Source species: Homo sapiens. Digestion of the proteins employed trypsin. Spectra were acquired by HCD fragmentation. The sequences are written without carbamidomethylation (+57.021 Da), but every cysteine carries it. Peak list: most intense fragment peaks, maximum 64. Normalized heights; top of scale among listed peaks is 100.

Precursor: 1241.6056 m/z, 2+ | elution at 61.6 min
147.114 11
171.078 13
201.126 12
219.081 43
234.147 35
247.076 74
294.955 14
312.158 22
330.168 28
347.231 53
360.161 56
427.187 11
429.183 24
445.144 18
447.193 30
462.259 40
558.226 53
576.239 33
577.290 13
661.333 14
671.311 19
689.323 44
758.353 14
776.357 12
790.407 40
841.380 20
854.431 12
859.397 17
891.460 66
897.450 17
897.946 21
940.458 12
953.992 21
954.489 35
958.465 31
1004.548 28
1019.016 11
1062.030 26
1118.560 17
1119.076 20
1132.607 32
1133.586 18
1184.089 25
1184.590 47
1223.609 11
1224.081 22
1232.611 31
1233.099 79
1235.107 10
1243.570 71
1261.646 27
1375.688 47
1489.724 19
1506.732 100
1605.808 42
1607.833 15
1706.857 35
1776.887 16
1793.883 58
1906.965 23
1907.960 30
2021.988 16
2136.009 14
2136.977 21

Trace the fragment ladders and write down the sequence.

Precursor m/z 1241.6056, charge 2+, neutral mass 2481.197 Da.

y series, read from the C-terminus, beginning at water plus a proton (19.018):
y1 147.114: +128.096 = K
y2 234.147: +87.033 = S
y3 347.231: +113.084 = L/I
y4 462.259: +115.028 = D
y5 577.290: +115.031 = D
y7 790.407: +213.117 = possibly G + R, or N + V
y8 891.460: +101.053 = T
y9 1004.548: +113.088 = L/I
y10 1132.607: +128.059 = Q
y11 1261.646: +129.039 = E
y12 1375.688: +114.042 = N
y13 1506.732: +131.044 = M
y14 1605.808: +99.076 = V
y15 1706.857: +101.049 = T
y16 1793.883: +87.026 = S
y17 1906.965: +113.082 = L/I
End of the y ladder to MH+: 575.24 = a gap that this step does not resolve

b ladder from the N-terminus, baseline proton = 1.007:
b2 247.076: +246.069 = possibly D + M
b3 360.161: +113.085 = L/I
b4 447.193: +87.032 = S
b5 576.239: +129.046 = E
b6 689.323: +113.084 = L/I
b7 776.357: +87.034 = S

Partial sequence: [246.069 Da]LSELSTVMNEQLT[213.117 Da]DDLSK. I and L are not distinguished.

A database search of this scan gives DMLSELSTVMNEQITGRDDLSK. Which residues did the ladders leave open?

- DM: calculated 246.067, observed 246.069
- GR: calculated 213.123, observed 213.117
Total: 2481.173 Da calculated, 2481.197 Da from the precursor.

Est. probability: 99%
Fragment assignments: 1506.73 [y13+], 1233.10 [p-NH3++], 247.08 [b2+], 891.46 [y8+], 1793.88 [y16+], 360.16 [b3+], 558.23 [b5-H2O+], 347.23 [y3+], 1375.69 [y12+], 1184.59 [y21++ isotope], 689.32 [b6+], 219.08 [a2+], 1605.81 [y14+], 790.41 [y7+], 462.26 [y4+], 954.49 [y17++ isotope], 1706.86 [y15+], 234.15 [y2+], 576.24 [b5+], 1132.61 [y10+], 958.47 [b9-H2O+], 1232.61 [p-H2O++], 1907.96 [y17+ isotope], 447.19 [b4+], 330.17 [internal LSE], 1004.55 [y9+], 1261.65 [y11+], 1062.03 [y19++], 1184.09 [y21++], 429.18 [b4-H2O+], 1906.97 [y17+], 312.16 [internal LSE-H2O], 897.95 [y16++ isotope], 953.99 [y17++], 671.31 [b6-H2O+], 1489.72 [y13-NH3+], 1118.56 [y20++], 859.40 [b8-H2O+], 897.45 [y16++], 758.35 [b7-H2O+], 577.29 [y5+], 201.13 [internal LS], 776.36 [b7+], 147.11 [y1+]